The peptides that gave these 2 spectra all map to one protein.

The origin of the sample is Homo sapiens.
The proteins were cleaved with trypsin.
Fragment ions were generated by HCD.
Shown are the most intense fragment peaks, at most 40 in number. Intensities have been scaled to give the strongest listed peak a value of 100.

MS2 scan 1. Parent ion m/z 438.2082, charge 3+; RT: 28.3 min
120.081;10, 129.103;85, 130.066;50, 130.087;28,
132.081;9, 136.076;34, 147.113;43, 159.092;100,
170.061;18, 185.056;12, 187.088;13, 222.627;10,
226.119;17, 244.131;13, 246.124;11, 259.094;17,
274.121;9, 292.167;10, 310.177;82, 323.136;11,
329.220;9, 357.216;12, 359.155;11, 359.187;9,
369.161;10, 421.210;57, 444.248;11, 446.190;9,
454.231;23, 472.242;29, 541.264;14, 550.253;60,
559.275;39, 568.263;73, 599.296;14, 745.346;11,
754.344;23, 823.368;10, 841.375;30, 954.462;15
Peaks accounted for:
  147.113 y1
  310.177 y2
  568.263 y4
  754.344 y5
  841.375 y6
  954.462 y7
  599.296 y9^2
  359.155 b3
  472.242 b4
  559.275 b5
  129.103 y1-H2O
  130.087 y1-NH3
  292.167 y2-H2O
  421.210 y3-H2O
  550.253 y4-H2O
  369.161 y5-NH3^2
  823.368 y6-H2O
  454.231 b4-H2O
  541.264 b5-H2O
  444.248 a4
  244.131 internal DK
  246.124 internal SW-CO
  259.094 internal EE
  274.121 internal SW
  329.220 internal KIS
  357.216 internal DKI
  136.076 imm. Y
  159.092 imm. W
Best candidate: DDKISWEEYK (almost certain)

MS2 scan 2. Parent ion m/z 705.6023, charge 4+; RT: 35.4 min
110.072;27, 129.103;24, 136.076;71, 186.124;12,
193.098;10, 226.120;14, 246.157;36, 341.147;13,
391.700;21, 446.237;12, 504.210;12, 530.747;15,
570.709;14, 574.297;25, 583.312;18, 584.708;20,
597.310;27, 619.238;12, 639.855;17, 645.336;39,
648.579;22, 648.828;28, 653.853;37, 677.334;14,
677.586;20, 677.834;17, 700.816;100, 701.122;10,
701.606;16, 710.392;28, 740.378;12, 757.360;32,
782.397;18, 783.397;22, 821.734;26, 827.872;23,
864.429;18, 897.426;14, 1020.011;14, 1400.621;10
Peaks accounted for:
  246.157 y2
  446.237 y4
  574.297 y5
  645.336 y6
  782.397 y7
  391.700 y7^2
  897.426 y8
  530.747 y9^2
  1400.621 y12
  700.816 y12^2
  757.360 y13^2
  740.378 y18^3
  783.397 y19^3
  821.734 y20^3
  864.429 y21^3
  648.579 y21^4
  677.334 y22^4
  597.310 b9^2
  653.853 b10^2
  710.392 b11^2
  226.120 internal PQ
  341.147 internal PQD
  504.210 internal PQDY
  619.238 internal PQDYD
  110.072 imm. H
  136.076 imm. Y
  648.828 y21^4 isotope
  677.586 y22^4 isotope
  677.834 y22^4 2nd isotope
Best candidate: LDKDEIRHWILPQDYDHAQAEAR (almost certain)

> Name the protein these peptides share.
Reticulocalbin-1 (RCN1, Q15293).

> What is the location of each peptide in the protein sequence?
DDKISWEEYK (132-141), LDKDEIRHWILPQDYDHAQAEAR (264-286).

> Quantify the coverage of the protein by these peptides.
The peptides include 33 of the 331 residues of the protein (10%).